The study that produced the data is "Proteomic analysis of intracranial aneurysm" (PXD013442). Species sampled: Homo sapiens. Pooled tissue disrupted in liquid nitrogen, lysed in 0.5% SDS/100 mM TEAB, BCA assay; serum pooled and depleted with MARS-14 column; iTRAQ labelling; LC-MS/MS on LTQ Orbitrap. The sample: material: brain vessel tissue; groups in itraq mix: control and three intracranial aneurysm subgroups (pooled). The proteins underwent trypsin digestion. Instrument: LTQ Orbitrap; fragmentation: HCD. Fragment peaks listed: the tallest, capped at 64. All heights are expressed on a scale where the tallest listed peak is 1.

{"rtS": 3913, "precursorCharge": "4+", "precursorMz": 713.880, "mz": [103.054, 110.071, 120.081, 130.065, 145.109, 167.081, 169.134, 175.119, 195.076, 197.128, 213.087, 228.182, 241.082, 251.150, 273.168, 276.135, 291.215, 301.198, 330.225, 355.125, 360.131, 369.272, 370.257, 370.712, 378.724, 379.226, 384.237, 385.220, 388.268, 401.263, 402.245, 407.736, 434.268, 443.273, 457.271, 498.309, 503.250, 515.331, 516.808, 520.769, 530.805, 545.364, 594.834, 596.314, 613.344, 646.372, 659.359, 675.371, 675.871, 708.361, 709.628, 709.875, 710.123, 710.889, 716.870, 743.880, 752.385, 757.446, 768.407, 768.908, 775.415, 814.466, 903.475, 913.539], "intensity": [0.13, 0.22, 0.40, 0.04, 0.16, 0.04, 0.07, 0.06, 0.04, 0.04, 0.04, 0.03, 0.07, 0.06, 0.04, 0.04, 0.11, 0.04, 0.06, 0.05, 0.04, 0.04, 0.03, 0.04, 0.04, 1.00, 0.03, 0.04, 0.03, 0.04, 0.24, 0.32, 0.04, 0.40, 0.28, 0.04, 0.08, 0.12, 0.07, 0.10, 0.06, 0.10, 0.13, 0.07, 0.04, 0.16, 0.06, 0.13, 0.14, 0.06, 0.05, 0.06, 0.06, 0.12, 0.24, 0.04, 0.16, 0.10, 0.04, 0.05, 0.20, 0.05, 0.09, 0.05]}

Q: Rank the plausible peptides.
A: [iTRAQ4plex]-QK[iTRAQ4plex]PDGVFQEDAPVIHQEMIGGLR
Conf.: near certain, 99%
Not ruled out: nothing close

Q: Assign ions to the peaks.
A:
379.226 b4++
120.081 F immonium
407.736 b5++
457.271 b6++
402.245 y4+
716.870 b10++
110.071 H immonium
775.415 y7+
646.372 y6+
145.109 tag ion
752.385 b11++
675.871 y12++ isotope
675.371 y12++
594.834 b8++
515.331 y5+
710.889 y13++
545.364 b2+
520.769 y9++
757.446 b4+
903.475 y8+
169.134 int. PV-CO
175.119 y1+
659.359 b9++
709.875 precursor-NH3++++ isotope
710.123 precursor-NH3++++ 2nd isotope
530.805 b7++
251.150 int. IH
708.361 b10-NH3++
913.539 b6+
814.466 b5+
768.908 y14++ isotope
709.628 precursor-NH3++++
370.712 b4-NH3++
197.128 int. PV
273.168 b1+
768.407 y14++
276.135 int. FQ
213.087 int. PD
385.220 y4-NH3+
743.880 b11-NH3++
498.309 y5-NH3+
370.257 int. K[iTRAQ4plex]P
384.237 y4-H2O+

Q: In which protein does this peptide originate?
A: Complement C3 (C3, P01024), residues 1112 to 1134.